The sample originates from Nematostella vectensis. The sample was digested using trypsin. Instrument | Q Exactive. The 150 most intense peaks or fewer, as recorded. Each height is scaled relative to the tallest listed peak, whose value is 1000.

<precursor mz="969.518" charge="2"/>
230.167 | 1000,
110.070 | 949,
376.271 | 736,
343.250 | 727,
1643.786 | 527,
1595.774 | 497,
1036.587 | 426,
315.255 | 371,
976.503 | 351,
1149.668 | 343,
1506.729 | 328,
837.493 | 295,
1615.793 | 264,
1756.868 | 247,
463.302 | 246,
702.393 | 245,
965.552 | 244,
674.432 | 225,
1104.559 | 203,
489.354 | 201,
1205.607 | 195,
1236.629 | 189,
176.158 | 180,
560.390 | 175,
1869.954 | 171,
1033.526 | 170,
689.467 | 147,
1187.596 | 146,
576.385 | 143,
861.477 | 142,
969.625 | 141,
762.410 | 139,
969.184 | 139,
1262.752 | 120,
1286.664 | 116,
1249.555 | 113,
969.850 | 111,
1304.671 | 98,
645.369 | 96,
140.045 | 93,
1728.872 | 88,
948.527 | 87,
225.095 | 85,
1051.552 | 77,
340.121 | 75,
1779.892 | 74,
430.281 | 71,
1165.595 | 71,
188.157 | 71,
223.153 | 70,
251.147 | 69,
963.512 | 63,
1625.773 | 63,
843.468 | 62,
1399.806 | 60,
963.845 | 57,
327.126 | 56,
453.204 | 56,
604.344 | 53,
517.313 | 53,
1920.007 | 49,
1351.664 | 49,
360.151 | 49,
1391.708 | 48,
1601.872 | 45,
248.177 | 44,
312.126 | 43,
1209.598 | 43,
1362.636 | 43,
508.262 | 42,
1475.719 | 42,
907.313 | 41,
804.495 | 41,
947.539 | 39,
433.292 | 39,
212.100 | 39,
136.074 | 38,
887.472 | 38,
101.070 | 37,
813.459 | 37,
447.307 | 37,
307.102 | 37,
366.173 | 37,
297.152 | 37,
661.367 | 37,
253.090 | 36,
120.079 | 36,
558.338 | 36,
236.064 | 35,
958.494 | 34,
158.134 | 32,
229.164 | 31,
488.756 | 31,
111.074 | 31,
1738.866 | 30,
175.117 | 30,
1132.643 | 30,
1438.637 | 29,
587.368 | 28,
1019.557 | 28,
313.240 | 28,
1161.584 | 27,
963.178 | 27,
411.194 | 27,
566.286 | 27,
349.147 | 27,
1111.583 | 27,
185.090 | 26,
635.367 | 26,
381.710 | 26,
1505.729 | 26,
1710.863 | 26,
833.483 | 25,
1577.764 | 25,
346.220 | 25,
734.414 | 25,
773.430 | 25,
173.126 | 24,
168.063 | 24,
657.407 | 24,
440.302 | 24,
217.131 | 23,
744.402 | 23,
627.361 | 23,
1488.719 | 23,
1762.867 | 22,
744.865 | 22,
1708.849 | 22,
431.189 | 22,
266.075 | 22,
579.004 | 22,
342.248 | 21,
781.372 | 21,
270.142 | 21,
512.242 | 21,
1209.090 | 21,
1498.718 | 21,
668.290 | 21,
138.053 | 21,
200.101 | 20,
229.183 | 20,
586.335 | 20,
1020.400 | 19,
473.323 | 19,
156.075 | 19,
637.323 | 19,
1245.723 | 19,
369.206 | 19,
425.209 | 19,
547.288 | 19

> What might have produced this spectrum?
[TMT6plex]-LPFDANSC[Carbamidomethyl]DIISK[TMT6plex] (prob. 99%)

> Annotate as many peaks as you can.
120.079 -> immonium F, 230.167 -> whole tag, 315.255 -> a1, 343.250 -> b1, 360.151 -> int(PFD), 376.271 -> y1, 431.189 -> int(PFDA), 440.302 -> b2, 463.302 -> y2, 576.385 -> y3, 587.368 -> b3, 689.467 -> y4, 702.393 -> b4, 773.430 -> b5, 804.495 -> y5, 887.472 -> b6, 1051.552 -> y7, 1165.595 -> y8, 1236.629 -> y9, 1249.555 -> b9, 1351.664 -> y10, 1362.636 -> b10, 1475.719 -> b11, 1498.718 -> y11, 1577.764 -> y12-H2O, 1595.774 -> y12

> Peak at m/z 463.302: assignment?
Ion: y2. m/z: 463.302. Corresponds to the last 2 residues (SK), charge 1+.